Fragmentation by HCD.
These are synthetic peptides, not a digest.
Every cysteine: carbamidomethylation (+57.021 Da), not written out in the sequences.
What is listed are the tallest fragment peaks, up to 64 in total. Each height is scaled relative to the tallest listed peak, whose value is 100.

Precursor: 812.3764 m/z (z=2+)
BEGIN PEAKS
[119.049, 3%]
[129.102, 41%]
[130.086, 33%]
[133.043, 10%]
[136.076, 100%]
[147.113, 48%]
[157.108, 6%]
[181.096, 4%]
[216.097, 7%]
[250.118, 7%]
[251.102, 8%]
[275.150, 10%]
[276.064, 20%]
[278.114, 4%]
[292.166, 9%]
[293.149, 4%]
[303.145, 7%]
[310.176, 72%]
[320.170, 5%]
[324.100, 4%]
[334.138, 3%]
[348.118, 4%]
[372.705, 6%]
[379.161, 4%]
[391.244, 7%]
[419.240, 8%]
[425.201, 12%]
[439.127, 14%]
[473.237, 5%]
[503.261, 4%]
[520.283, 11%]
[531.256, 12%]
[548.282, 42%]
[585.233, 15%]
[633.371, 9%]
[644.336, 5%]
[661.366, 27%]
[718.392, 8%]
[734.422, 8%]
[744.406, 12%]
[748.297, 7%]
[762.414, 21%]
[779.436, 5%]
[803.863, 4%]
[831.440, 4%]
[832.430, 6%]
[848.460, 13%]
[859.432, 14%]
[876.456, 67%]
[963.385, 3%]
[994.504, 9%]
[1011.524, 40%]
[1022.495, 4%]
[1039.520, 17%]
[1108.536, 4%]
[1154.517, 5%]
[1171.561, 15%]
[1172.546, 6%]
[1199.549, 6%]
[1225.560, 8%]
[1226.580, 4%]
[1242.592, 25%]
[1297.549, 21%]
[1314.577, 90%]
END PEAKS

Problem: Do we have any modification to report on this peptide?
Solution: No modification to report.

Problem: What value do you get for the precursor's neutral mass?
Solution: Computed: 1622.738 Da. Method: (m/z − 1.00728) × 2.

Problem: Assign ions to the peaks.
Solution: [(129.102, "y1-H2O+"), (130.086, "y1-NH3+"), (133.043, "immonium C(cam)"), (136.076, "immonium Y"), (147.113, "y1+"), (216.097, "internal TN"), (250.118, "internal NY-CO"), (276.064, "internal CD"), (278.114, "internal NY"), (292.166, "y2-H2O+"), (293.149, "y2-NH3+"), (303.145, "b2-NH3+"), (310.176, "y2+"), (320.170, "b2+"), (324.100, "internal YC"), (372.705, "b6-H2O++"), (379.161, "internal TNY"), (391.244, "a3+"), (419.240, "b3+"), (425.201, "y3+"), (439.127, "internal YCD"), (520.283, "a4+"), (531.256, "b4-NH3+"), (548.282, "b4+"), (585.233, "y4+"), (633.371, "a5+"), (644.336, "b5-NH3+"), (661.366, "b5+"), (734.422, "a6+"), (744.406, "b6-H2O+"), (748.297, "y5+"), (762.414, "b6+"), (803.863, "p-NH3++"), (848.460, "a7+"), (859.432, "b7-NH3+"), (876.456, "b7+"), (963.385, "y7+"), (1011.524, "a8+"), (1022.495, "b8-NH3+"), (1039.520, "b8+"), (1171.561, "a9+"), (1199.549, "b9+"), (1297.549, "b10-NH3+"), (1314.577, "b10+")]

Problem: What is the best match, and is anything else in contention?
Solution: RYVELTNYCDYK (prob. 0.99)

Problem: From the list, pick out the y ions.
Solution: y1, y2, y3, y4, y5 and y7.

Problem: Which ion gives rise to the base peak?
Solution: m/z 136.076 is labelled immonium Y, which refers to the immonium ion of tyrosine.

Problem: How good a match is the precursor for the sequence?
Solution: m/z calculated: 812.3772. Resulting error: -1.0 ppm.

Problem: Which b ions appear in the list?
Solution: b2, b3, b4, b5, b6, b7, b8, b9 and b10.